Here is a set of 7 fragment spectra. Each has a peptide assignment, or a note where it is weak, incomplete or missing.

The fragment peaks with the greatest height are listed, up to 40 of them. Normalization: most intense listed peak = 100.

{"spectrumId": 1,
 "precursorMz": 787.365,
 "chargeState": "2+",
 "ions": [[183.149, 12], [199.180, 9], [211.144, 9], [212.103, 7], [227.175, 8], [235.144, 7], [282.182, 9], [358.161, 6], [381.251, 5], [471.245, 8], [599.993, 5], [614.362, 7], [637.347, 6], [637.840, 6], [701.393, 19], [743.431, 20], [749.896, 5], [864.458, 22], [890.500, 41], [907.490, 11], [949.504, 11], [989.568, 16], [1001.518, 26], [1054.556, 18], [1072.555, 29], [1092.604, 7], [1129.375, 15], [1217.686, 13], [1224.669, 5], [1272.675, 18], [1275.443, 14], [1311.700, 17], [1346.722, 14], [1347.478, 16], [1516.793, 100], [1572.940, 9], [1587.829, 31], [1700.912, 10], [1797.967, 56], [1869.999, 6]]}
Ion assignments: -
Likeliest peptide: unidentified

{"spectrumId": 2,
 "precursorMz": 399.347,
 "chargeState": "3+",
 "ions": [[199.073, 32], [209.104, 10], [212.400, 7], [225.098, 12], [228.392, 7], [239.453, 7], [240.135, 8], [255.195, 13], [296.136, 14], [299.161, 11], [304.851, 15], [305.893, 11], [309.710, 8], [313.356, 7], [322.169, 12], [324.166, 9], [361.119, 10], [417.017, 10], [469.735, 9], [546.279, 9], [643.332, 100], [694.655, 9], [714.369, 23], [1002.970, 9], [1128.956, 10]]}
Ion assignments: -
Likeliest peptide: unassigned

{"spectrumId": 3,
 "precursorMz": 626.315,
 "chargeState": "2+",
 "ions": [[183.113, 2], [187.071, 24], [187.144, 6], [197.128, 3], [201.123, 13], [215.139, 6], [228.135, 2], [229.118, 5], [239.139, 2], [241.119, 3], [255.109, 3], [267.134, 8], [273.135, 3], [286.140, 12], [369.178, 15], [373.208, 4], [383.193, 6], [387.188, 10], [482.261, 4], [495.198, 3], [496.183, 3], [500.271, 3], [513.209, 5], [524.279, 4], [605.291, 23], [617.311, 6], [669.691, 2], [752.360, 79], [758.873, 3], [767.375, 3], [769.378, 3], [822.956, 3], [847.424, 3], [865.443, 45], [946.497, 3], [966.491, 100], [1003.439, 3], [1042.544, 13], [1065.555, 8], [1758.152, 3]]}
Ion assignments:
y6+ 752.36
y7+ 865.44
b3+ 387.19
b4+ 500.27
y7-H2O+ 847.42
b3-H2O+ 369.18
b4-H2O+ 482.26
p-H2O++ 617.31
Likeliest peptide: EEKITDFQNK
Confidence: 50%

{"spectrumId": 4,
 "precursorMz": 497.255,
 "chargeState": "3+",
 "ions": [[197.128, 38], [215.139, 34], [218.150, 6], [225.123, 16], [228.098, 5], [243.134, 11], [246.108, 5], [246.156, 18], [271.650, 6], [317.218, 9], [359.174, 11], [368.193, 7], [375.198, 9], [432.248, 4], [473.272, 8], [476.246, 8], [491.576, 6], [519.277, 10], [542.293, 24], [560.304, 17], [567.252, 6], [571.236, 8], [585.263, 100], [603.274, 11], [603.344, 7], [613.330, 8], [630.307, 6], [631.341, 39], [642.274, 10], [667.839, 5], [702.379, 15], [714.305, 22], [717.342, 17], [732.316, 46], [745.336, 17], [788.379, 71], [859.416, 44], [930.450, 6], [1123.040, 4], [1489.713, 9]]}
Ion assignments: -
Likeliest peptide: not identified

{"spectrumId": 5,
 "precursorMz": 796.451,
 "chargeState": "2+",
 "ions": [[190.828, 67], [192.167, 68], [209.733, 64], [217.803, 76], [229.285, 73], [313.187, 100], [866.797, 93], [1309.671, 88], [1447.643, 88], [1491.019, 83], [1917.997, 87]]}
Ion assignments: -
Likeliest peptide: no reliable match

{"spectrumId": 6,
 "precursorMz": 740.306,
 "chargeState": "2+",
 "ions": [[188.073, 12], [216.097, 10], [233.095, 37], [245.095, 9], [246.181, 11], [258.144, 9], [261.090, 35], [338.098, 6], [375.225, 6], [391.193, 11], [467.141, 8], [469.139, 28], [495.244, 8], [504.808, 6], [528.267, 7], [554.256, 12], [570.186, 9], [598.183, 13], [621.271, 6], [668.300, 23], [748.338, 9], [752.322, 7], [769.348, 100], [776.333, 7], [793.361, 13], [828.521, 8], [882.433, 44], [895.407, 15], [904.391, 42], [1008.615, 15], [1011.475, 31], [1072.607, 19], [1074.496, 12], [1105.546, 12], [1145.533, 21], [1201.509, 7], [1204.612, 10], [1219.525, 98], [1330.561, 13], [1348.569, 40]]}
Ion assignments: -
Likeliest peptide: unidentified

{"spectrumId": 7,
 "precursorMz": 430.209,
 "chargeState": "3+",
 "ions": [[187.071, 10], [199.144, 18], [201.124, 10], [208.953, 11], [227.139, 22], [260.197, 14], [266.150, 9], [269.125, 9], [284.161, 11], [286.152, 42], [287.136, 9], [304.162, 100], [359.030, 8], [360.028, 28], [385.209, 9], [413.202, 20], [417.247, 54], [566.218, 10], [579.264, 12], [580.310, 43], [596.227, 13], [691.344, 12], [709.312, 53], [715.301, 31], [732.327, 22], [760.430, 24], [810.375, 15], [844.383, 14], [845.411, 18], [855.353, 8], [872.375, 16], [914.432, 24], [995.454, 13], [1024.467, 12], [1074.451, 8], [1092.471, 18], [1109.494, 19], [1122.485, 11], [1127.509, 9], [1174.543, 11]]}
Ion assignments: -
Likeliest peptide: no reliable match

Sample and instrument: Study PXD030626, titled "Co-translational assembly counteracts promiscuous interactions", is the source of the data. The biological material was derived from Saccharomyces cerevisiae. For digestion, trypsin was used. Spectra were acquired on Orbitrap Fusion Lumos. These are deconvoluted peaks, so an ion of higher charge, the precursor included, can appear at its 1+ m/z.